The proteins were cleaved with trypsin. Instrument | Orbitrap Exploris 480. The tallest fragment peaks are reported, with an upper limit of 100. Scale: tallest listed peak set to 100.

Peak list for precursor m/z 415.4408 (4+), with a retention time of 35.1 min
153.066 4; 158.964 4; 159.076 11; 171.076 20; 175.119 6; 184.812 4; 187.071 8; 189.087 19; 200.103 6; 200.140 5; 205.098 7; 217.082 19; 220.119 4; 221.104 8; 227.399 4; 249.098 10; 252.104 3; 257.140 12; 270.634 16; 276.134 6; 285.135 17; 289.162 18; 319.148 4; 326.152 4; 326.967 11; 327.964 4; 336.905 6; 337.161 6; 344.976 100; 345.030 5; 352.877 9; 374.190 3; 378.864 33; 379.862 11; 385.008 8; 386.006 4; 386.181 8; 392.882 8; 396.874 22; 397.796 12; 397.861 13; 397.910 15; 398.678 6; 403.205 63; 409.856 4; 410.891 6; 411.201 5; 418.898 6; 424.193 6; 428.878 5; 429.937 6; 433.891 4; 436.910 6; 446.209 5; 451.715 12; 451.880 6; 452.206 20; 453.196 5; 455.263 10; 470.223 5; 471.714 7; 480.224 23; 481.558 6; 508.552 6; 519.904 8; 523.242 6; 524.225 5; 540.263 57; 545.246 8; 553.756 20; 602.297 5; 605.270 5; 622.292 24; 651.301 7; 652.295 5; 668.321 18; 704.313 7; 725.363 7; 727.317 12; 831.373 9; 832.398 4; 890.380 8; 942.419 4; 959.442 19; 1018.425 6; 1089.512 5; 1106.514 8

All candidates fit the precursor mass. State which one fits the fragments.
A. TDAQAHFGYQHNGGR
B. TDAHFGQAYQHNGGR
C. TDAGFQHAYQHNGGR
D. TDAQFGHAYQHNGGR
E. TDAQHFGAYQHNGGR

Result: E, TDAQHFGAYQHNGGR. Compare the matched b and y ions: 12 for A, 11 for B, 11 for C, 12 for D and 15 for E.

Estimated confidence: very high
Fragment ions: 175.12 -> y1, 289.16 -> y3, 403.21 -> y4, 540.26 -> y5, 270.63 -> y5(2+), 668.32 -> y6, 451.72 -> y8(2+), 959.44 -> y9, 480.22 -> y9(2+), 1106.51 -> y10, 553.76 -> y10(2+), 622.29 -> y11(2+), 481.56 -> y13(3+), 519.90 -> y14(3+), 217.08 -> b2, 386.18 -> y4-NH3, 523.24 -> y5-NH3, 651.30 -> y6-NH3, 326.15 -> y6-NH3(2+), 942.42 -> y9-NH3, 471.71 -> y9-NH3(2+), 545.25 -> y10-NH3(2+), 189.09 -> a2, 276.13 -> int(FGA), 337.16 -> int(AQH)